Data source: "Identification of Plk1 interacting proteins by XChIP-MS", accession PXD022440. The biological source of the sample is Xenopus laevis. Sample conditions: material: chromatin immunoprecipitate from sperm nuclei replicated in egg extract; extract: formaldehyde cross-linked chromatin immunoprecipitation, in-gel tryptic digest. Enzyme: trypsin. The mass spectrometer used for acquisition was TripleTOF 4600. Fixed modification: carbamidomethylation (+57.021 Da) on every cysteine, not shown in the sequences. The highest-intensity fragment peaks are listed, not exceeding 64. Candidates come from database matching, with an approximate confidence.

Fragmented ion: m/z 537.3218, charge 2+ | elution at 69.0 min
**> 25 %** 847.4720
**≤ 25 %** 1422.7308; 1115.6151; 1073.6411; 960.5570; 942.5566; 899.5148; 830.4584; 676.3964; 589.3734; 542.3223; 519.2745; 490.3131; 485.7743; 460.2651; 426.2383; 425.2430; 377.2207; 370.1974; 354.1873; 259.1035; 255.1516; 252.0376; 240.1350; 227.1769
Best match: LLGNSVITTR, probability 99%
Modified residues: none | Chemical formula: C46H84N14O15 | Calculated monoisotopic mass: 1072.6241 Da | Mass error: +4.6 ppm | Share of listed intensity explained: 74% | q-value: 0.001 | Taxon: Xenopus laevis | Neutral mass: 1072.629 Da | Residues the ladder does not order: G3-N4
Ion assignments:
ion	m/z
b2	227.1769
y3	377.2207
y4	490.3131
y5	589.3734
y6	676.3964
y8-NH3	830.4584
y8	847.4720
b9	899.5148
y9-H2O	942.5566
y9	960.5570
prec	1073.6411